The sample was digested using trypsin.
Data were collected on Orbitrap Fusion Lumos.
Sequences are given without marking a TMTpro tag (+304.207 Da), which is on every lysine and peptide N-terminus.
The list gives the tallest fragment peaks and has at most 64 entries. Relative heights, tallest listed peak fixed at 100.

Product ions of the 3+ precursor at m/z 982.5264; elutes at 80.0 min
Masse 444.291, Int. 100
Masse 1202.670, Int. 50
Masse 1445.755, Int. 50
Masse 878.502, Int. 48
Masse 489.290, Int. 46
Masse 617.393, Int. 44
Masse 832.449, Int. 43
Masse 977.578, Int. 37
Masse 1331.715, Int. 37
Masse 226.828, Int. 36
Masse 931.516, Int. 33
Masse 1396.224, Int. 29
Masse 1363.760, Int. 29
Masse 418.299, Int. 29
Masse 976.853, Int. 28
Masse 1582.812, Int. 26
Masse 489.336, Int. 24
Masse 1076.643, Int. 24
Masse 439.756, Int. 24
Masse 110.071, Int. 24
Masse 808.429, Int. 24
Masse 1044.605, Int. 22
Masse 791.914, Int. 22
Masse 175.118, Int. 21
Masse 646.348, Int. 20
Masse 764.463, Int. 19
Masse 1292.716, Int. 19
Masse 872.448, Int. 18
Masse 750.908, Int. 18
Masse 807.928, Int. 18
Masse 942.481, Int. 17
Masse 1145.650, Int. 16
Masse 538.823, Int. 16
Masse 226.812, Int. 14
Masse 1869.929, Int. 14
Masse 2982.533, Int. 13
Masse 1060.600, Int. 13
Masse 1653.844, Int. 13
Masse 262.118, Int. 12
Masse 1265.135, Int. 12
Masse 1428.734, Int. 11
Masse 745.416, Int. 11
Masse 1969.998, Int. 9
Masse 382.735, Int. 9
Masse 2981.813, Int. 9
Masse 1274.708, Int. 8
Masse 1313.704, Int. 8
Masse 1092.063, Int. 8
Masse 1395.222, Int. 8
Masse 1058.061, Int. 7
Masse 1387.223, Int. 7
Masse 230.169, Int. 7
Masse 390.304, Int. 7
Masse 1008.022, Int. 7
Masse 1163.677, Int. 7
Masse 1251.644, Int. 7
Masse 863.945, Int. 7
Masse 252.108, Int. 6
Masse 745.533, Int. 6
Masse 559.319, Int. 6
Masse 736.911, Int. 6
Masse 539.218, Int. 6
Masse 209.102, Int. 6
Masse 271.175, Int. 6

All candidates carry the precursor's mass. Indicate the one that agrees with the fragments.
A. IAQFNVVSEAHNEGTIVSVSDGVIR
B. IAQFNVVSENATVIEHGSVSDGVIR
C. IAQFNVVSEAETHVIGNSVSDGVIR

A, IAQFNVVSEAHNEGTIVSVSDGVIR.

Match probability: 0.99
Assigned peaks: 110.071 immonium H, 175.118 y1, 209.102 internal AH, 252.108 internal HN, 262.118 internal FN, 271.175 y2-NH3, 390.304 a1, 418.299 b1, 444.291 y4, 489.336 b2, 559.319 y5, 617.393 b3, 646.348 y6, 745.416 y7, 750.908 b11++, 764.463 b4, 791.914 y15++, 807.928 b12++, 808.429 b12++ iso1, 832.449 y8, 863.945 b13-NH3++, 872.448 b13++, 878.502 b5, 931.516 y9, 942.481 b15-H2O++, 976.853 prec-NH3+++, 977.578 b6, 1008.022 b16++, 1044.605 y10, 1076.643 b7, 1092.063 b18-H2O++, 1145.650 y11, 1163.677 b8, 1202.670 y12, 1251.644 b21++, 1274.708 b9-H2O, 1292.716 b9, 1313.704 y13-H2O, 1331.715 y13, 1363.760 b10, 1428.734 y14-NH3, 1445.755 y14, 1582.812 y15, 1653.844 y16, 1869.929 y18